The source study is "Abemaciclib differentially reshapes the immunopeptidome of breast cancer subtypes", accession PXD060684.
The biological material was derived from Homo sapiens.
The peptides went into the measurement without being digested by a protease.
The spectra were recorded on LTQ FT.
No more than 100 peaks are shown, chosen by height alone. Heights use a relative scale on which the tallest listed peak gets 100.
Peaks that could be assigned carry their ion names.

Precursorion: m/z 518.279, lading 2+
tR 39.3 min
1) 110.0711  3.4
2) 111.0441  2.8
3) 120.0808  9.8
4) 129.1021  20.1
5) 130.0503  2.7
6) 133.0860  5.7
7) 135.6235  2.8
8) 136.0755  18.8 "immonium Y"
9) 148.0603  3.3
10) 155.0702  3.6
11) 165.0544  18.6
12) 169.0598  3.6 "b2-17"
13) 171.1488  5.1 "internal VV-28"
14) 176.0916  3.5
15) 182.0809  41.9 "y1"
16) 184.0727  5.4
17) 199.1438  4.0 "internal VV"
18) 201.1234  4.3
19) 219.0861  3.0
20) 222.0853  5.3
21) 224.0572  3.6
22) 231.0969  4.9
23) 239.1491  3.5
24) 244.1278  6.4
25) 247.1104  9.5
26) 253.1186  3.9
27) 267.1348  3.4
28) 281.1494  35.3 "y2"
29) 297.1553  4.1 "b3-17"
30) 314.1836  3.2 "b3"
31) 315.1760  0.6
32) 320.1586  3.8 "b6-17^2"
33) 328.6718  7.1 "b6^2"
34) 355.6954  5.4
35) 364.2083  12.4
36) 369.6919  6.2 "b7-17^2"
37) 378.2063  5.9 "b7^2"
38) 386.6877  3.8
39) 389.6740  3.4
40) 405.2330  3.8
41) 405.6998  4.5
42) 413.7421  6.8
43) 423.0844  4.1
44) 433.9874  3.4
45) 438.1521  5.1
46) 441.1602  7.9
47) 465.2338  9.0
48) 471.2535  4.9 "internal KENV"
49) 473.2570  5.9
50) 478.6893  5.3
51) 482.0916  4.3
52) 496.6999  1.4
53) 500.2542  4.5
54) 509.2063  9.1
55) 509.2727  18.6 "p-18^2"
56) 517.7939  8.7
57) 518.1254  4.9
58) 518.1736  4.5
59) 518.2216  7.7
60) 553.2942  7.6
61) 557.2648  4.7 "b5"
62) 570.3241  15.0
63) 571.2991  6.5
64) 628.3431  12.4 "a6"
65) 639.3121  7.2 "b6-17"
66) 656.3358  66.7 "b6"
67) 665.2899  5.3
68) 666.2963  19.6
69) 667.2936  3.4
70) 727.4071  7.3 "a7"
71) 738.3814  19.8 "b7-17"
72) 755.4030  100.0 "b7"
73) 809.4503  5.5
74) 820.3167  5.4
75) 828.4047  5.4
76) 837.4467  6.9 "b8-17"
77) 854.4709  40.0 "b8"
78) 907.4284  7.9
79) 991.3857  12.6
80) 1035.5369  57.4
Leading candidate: GQKENVVVY (prob. 98%)
PTMs: none; Molecular formula: C46H74N12O15; Bond coverage: 5 of 8; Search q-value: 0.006; Protein: DNA excision repair protein ERCC-6-like (ERCC6L, Q2NKX8); Neutral mass: 1034.543 Da